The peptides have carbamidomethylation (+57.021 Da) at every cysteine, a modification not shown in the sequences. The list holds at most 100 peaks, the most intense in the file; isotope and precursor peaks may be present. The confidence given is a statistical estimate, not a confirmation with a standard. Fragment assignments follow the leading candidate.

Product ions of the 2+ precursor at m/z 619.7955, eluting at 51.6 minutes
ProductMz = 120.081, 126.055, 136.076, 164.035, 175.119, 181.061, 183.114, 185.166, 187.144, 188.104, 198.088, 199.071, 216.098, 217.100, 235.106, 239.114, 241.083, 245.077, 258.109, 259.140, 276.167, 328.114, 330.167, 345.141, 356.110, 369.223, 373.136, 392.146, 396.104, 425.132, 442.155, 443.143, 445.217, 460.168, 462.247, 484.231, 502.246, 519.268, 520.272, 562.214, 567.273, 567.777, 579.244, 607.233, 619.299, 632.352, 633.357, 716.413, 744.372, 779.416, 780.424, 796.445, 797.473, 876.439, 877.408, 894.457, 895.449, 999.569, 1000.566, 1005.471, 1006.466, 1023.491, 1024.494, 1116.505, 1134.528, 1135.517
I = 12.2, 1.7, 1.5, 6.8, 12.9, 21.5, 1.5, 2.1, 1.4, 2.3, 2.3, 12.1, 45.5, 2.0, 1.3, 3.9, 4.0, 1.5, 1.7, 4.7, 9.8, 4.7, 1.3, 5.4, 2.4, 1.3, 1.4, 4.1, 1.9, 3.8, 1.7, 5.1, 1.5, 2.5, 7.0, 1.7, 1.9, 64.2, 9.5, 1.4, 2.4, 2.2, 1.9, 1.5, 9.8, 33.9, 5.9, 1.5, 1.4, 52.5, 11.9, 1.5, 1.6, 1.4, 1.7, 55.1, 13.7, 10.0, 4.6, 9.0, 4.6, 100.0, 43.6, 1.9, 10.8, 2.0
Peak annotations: 175.119 (y1) | 276.167 (y2) | 462.247 (y3) | 519.268 (y4) | 632.352 (y5) | 779.416 (y6) | 894.457 (y7) | 1023.491 (y8) | 216.098 (b2) | 345.141 (b3) | 460.168 (b4) | 607.233 (b5) | 259.140 (y2-NH3) | 445.217 (y3-NH3) | 502.246 (y4-NH3) | 876.439 (y7-H2O) | 1005.471 (y8-H2O) | 1134.528 (y9-NH3) | 567.273 (y9-H2O(2+)) | 198.088 (b2-H2O) | 199.071 (b2-NH3) | 328.114 (b3-NH3) | 442.155 (b4-H2O) | 443.143 (b4-NH3) | 188.104 (a2) | 579.244 (a5) | 245.077 (internal ED) | 258.109 (internal QE) | 373.136 (internal QED) | 392.146 (internal EDF) | 120.081 (immonium F) | 217.100 (b2 13C) | 520.272 (y4 13C) | 567.777 (y9-H2O(2+) 13C) | 633.357 (y5 13C) | 780.424 (y6 13C) | 1006.466 (y8-H2O 13C) | 1024.494 (y8 13C)
Proposed peptides:
#1 SQEDFIGWTR (99%)
Precursor error: +3.0 ppm
Backbone bonds with an ion: 8 of 9
Precursor neutral mass: 1237.576 Da
Order not shown by the fragments: S1-Q2

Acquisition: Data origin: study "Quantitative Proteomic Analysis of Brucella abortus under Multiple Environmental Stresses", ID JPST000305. Derived from Brucella abortus. Cells were washed, sonicated in lysis buffer, then proteins were reduced, alkylated and trypsin-digested in solution. Nano-LC C18, 195 min gradient, Q Exactive HF, data-dependent top-15 HCD, label-free quantification with Proteome Discoverer/SEQUEST. Sample details: strain: 104-M; material: cells. The peptides come from proteins digested with trypsin.